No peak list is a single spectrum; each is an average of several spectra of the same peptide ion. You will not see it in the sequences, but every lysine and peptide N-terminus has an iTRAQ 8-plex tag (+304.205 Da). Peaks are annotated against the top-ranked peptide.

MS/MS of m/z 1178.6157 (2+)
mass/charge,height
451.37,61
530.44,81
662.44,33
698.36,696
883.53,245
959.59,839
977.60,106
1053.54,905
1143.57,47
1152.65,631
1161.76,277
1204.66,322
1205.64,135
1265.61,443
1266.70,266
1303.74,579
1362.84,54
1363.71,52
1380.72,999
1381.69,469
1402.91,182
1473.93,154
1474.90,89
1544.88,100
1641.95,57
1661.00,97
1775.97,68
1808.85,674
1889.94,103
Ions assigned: b10 (1380.72), b7 (1053.54), b3 (698.36), b14 (1808.85), b8 (1152.65), y9 (1303.74), b10+i (1381.69), b9 (1265.61), y8 (1204.66), b9+i (1266.70), b5 (883.53), y10 (1402.91), y11 (1473.93), y8+i (1205.64), y12 (1544.88), y11+i (1474.90), y2-18 (530.44), y1 (451.37), y13-17 (1641.95), b10-18 (1362.84), y3 (662.44)
Sequence: YDDNAAVVIDQEGNPK
P(correct): 0.99
Cleavages seen: 11 of 15
Species: Arabidopsis thaliana
Order not fixed by the main ion series: Y1-D3, Q11-G13

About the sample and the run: The sample was obtained from Arabidopsis thaliana. Dissociation method: CID. Expect fragment mass errors of up to 0.5 m/z.